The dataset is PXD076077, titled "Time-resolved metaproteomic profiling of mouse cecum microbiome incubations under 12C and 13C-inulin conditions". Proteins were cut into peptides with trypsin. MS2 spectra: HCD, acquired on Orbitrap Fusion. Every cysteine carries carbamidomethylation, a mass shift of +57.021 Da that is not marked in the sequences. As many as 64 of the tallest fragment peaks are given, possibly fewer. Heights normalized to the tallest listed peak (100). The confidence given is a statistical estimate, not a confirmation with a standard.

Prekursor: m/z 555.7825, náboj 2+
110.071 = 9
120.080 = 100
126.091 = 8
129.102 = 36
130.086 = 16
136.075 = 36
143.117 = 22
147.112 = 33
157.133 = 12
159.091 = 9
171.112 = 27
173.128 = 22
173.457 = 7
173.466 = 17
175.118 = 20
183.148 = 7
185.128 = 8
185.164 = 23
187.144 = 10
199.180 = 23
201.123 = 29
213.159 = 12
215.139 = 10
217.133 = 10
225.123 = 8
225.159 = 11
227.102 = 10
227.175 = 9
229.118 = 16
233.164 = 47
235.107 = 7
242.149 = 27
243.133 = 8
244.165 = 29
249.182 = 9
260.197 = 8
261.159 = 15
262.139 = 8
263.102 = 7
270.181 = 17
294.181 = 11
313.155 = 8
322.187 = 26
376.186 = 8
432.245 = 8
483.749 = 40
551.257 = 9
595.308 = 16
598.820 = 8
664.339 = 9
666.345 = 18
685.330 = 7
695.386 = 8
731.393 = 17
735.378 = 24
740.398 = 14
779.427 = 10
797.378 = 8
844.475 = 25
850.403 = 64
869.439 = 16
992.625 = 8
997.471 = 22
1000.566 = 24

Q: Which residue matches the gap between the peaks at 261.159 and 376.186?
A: The peaks are 115.027 apart, matching aspartate (D) with residue mass 115.027.

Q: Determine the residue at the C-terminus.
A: That is arginine (R).

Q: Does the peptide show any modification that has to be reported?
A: No reportable modification.

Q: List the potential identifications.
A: IFDALNDFR - 0.99

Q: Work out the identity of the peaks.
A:
mz,ion
120.080,immonium F
175.118,y1+
233.164,a2+
261.159,b2+
322.187,y2+
376.186,b3+
551.257,y4+
664.339,y5+
735.378,y6+
850.403,y7+
997.471,y8+